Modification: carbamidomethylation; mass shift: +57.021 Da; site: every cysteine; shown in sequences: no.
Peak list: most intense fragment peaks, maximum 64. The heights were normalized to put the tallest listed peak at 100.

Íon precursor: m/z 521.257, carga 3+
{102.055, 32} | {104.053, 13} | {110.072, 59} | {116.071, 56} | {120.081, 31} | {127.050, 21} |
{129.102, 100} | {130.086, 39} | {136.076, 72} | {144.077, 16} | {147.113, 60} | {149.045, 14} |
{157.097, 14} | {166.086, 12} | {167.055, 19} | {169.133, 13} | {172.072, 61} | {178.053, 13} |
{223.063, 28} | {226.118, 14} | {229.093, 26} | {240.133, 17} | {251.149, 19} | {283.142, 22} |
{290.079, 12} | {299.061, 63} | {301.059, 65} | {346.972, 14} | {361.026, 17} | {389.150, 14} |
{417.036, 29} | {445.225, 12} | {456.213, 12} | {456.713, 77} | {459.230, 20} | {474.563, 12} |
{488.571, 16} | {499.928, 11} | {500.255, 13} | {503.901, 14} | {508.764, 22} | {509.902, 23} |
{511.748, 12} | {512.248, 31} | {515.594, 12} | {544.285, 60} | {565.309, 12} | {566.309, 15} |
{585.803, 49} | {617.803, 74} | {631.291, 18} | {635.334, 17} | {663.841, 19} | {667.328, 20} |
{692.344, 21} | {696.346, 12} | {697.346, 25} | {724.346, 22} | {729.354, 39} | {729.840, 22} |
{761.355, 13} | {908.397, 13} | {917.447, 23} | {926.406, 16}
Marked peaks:
| m/z | ion |
|---|---|
| 104.053 | immonium M |
| 110.072 | immonium H |
| 120.081 | immonium F |
| 129.102 | y1-H2O |
| 130.086 | y1-NH3 |
| 144.077 | a2 |
| 147.113 | y1 |
| 172.072 | b2 |
| 229.093 | b3 |
| 445.225 | y12+++ |
| 456.713 | b10-NH3++ |
| 459.230 | y8++ |
| 500.255 | y9-NH3++ |
| 508.764 | y9++ |
| 544.285 | y10++ |
| 585.803 | y11-CH4SO++ |
| 617.803 | y11++ |
| 635.334 | y12-CH4SO++ |
| 667.328 | y12++ |
| 724.346 | y14++ |
| 917.447 | y8 |
Rank 1: NGGVM[Oxidation]AVGARHSFDK - 99%
Formula: C65H104N22O21S | Protein: Translational activator of cytochrome c oxidase 1 (TACO1, Q9BSH4) | Residues: 171-185 | Taxon: Homo sapiens

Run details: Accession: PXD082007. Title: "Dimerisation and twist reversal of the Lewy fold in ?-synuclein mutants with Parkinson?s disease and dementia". Sample origin: Homo sapiens. Recorded for this sample: material: brain; extract: sarkosyl-insoluble fraction; method: label-free LC-MS/MS, Q Exactive Plus. Digested with trypsin. Peptides were fragmented with HCD.